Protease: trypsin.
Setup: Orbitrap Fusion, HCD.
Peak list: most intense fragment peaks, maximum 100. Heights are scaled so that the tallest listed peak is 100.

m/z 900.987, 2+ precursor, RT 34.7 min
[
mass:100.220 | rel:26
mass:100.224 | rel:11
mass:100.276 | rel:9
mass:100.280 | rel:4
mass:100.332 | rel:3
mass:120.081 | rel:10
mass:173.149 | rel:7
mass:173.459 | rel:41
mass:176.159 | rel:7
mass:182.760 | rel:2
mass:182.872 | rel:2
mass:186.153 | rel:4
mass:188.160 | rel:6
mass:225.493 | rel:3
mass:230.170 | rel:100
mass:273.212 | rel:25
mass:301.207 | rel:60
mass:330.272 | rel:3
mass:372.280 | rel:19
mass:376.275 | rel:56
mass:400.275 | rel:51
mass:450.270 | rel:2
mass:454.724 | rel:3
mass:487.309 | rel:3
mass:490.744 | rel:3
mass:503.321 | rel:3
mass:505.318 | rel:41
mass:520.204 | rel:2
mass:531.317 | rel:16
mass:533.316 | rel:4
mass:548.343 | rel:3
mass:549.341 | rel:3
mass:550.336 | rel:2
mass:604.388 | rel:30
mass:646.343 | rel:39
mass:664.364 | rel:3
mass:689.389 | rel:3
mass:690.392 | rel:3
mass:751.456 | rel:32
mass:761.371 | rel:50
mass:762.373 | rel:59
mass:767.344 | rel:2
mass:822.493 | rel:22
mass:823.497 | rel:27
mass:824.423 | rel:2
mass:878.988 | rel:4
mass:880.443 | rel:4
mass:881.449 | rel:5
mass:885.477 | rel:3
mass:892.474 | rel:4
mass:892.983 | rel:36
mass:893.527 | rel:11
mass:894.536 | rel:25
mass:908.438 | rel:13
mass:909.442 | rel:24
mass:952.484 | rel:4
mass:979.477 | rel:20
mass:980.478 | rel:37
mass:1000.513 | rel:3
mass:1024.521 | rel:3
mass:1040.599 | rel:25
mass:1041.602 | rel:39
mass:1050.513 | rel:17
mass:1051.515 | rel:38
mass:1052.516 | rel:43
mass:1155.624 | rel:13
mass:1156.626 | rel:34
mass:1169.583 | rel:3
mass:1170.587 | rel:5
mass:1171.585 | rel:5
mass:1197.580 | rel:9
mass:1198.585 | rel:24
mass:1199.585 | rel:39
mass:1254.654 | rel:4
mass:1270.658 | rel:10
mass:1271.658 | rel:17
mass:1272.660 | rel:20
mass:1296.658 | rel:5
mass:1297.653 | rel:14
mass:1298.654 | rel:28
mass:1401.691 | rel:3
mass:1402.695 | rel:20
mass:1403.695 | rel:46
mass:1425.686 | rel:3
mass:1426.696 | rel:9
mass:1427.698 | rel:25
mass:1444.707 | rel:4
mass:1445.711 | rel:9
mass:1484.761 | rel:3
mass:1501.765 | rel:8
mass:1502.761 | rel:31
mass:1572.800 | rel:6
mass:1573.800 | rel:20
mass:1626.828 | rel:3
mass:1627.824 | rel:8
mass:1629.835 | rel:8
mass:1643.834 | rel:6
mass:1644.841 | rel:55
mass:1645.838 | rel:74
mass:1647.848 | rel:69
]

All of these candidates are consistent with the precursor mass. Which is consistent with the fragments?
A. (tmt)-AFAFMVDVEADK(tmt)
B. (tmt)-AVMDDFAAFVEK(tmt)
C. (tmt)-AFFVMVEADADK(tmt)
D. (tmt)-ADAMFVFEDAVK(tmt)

Candidate B: (tmt)-AVMDDFAAFVEK(tmt). Looking at matched b and y ions, we get 3 for A, 21 for B, 3 for C and 3 for D.

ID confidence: confident
Peaks accounted for: {"376.275": "y1 +K(tmt)", "505.318": "y2 +E", "604.388": "y3 +V", "751.456": "y4 +F", "822.493": "y5 +A", "893.527": "y6 +A", "1040.599": "y7 +F", "1155.624": "y8 +D", "1270.658": "y9 +D", "1401.691": "y10 +M", "301.207": "b1 +(tmt)-A", "400.275": "b2 +V", "531.317": "b3 +M", "646.343": "b4 +D", "761.371": "b5 +D", "908.438": "b6 +F", "979.477": "b7 +A", "1050.513": "b8 +A", "1197.580": "b9 +F", "1296.658": "b10 +V", "1425.686": "b11 +E", "487.309": "y2-H2O", "273.212": "a1", "372.280": "a2", "503.321": "a3", "880.443": "a6", "1169.583": "a9", "892.474": "precursor-NH3(2+)", "120.081": "imm(F)", "230.170": "cleaved tag"}